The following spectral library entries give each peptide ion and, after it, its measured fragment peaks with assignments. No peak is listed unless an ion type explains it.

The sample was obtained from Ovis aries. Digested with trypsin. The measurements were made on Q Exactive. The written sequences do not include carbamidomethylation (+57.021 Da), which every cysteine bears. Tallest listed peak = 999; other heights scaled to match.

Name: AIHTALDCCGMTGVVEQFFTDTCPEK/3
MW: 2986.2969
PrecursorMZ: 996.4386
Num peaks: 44
227.103 194 internal-PE
229.118 195 internal-LD
239.113 240 internal-HT
240.097 104 internal-EQ-H2O
258.109 79 internal-EQ
258.145 146 y2-H2O+
276.157 38 y2+
322.188 191 b3+
355.197 77 y3-H2O+
357.176 107 internal-VEQ
373.208 999 y3+
405.225 45 b4-H2O+
423.234 111 b4+
476.266 104 b5-H2O+
494.273 192 b5+
516.218 89 y4-NH3+
533.237 362 y4+
607.356 164 b6+
634.284 621 y5+
722.379 135 b7+
749.313 394 y6+
832.348 42 y7-H2O+
850.362 742 y7+
882.416 50 b8+
979.410 45 y8-H2O+
1042.449 53 b9+
1099.469 549 b10+
1144.495 783 y9+
1202.510 49 a11+
1230.505 232 b11+
1254.554 105 y10-H2O+
1255.532 318 y10-NH3+
1272.549 221 y10+
1303.559 38 a12+
1313.551 76 b12-H2O+
1331.543 108 b12+
1370.577 390 b13-H2O+
1383.581 98 y11-H2O+
1388.577 514 b13+
1401.608 731 y11+
1487.636 222 b14+
1500.661 426 y12+
1586.729 46 b15+
1656.745 38 y14+
Match confidence: firm, 99%

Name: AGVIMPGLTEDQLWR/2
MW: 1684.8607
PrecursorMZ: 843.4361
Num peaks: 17
155.082 45 internal-PG
175.119 95 y1+
200.139 21 a3+
217.135 31 internal-IM-CO
228.134 209 b3+
244.093 21 internal-DQ
245.131 26 internal-IM
268.166 24 internal-PGL
313.223 56 a4+
341.218 43 b4+
602.341 164 y4+
717.363 37 y5+
846.412 53 y6+
947.463 127 y7+
1060.544 22 y8+
1214.616 999 y10+
1345.657 113 y11+
Match confidence: firm, 99%

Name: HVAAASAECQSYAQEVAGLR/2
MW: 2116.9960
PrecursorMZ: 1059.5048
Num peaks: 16
175.119 181 y1+
209.140 582 a2+
237.134 455 b2+
290.161 226 b3-H2O+
308.170 66 b3+
416.262 60 y4+
450.245 62 b5+
1093.567 83 y10+
1381.663 105 y12+
1510.716 112 y13+
1581.729 359 y14+
1668.771 97 y15+
1739.808 96 y16+
1740.798 136 y16+ 13C
1810.851 110 y17+
1881.848 999 y18+
Match confidence: firm, 99%

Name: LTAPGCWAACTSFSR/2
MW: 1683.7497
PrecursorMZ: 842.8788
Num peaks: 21
120.081 293 F immonium
133.043 81 C(cam) immonium
155.081 154 internal-PG
169.097 99 internal-AP
175.119 311 y1+
187.145 84 a2+
197.129 432 b2-H2O+
215.139 108 b2+
226.119 137 internal-APG
268.166 110 b3-H2O+
315.111 284 internal-PGC
496.250 98 y4+
597.299 87 y5+
757.330 434 y6+
828.364 490 y7+
899.401 999 y8+
1085.484 992 y9+
1245.511 53 y10+
1246.523 66 y10+ 13C
1302.533 556 y11+
1399.591 607 y12+
Match confidence: firm, 99%